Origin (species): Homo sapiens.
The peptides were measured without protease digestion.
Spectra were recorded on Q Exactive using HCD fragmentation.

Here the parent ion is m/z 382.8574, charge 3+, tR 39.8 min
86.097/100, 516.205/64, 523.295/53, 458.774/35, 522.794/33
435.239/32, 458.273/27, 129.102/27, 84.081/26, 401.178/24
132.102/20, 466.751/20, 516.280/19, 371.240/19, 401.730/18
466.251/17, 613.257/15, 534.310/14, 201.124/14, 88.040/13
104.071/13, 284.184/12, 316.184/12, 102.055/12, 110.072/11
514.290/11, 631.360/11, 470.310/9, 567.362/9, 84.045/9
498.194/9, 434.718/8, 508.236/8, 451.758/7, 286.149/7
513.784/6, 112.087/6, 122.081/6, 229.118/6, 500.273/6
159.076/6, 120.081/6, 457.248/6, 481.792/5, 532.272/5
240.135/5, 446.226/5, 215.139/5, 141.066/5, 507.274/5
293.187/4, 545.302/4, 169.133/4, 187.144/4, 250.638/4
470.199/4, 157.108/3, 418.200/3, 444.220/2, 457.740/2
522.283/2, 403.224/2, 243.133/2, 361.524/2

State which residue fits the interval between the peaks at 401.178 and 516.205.
Difference 115.027, in line with aspartate (D) (residue mass 115.027).

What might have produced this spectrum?
REDDPVRM[Oxidation]L
Est. probability: 99%
Other possibilities: none close

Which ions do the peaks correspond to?
y1 (132.102), y3 (435.239), y4 (534.310), y5 (631.360), y5++ (316.184), b2 (286.149), b3 (401.178), b4 (516.205), b5 (613.257), b7++ (434.718), b8++ (508.236), y2-CH4SO (215.139), y3-CH4SO (371.240), y4-CH4SO (470.310), y5-CH4SO (567.362), y5-CH4SO++ (284.184), b4-H2O (498.194), p-CH4SO+++ (361.524), Imm-E-H2O (84.045), Imm-L/I (86.097), Imm-D (88.040), Imm-E (102.055), Imm-R-NH3 (112.087)

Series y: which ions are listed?
y1, y3, y4 and y5.

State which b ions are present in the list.
b2, b3, b4, b5, b7 and b8.